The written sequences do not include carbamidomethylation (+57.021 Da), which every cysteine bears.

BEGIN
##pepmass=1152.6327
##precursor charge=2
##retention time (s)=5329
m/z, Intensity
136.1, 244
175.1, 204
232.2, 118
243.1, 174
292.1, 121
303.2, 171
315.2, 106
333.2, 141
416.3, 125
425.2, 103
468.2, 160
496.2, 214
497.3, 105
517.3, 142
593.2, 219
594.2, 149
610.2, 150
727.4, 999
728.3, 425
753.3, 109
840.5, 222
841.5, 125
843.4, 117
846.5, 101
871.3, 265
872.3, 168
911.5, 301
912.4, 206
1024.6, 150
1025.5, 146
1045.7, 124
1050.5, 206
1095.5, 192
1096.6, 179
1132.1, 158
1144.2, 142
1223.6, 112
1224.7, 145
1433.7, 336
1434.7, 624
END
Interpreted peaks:
m/z 175.1: y1 +R
m/z 232.2: y2 +G
m/z 303.2: y3 +A
m/z 416.3: y4 +L
m/z 517.3: y5 +T
m/z 727.4: y7 +PL
m/z 840.5: y8 +L
m/z 911.5: y9 +A
m/z 1024.6: y10 +L
m/z 1095.5: y11 +A
m/z 1223.6: y12 +Q
m/z 1433.7: y14 +PI
m/z 333.2: b3 +KGF
m/z 496.2: b4 +Y
m/z 610.2: b5 +N
m/z 871.3: b7 +CT
m/z 315.2: b3-H2O
m/z 593.2: b5-NH3
m/z 753.3: b6-NH3
m/z 468.2: a4
m/z 843.4: a7
m/z 136.1: Y immonium
m/z 728.3: y7 isotope
m/z 841.5: y8 isotope
m/z 872.3: b7 isotope
m/z 912.4: y9 isotope
Best hit: KGFYNCTPIQALALPLTLAGR
Confidence: 0.99
PTMs: only the fixed ones
Precursor error: +2.1 ppm
Cleavages seen: 15 of 20
Order taken from the database: K1-F3, C6-T7, P8-I9, P15-L16

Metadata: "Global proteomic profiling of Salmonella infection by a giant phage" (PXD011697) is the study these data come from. Species sampled: Salmonella phage SPN3US. The study asks whether mass spectrometry can characterise the proteome of the giant Salmonella phage SPN3US during liquid infection of Salmonella Typhimurium. Cultures were infected with phage or mock-infected with buffer and sampled at several time points after infection. Whole-cell proteins were separated by SDS-PAGE and each lane was cut into slices for LC-MS/MS. Recorded for this sample: material: cells; medium: M9CA medium with glucose. The sample was digested using trypsin. Acquisition was done on Orbitrap Fusion Lumos. The fragment scans are low resolution (about ±0.5 m/z).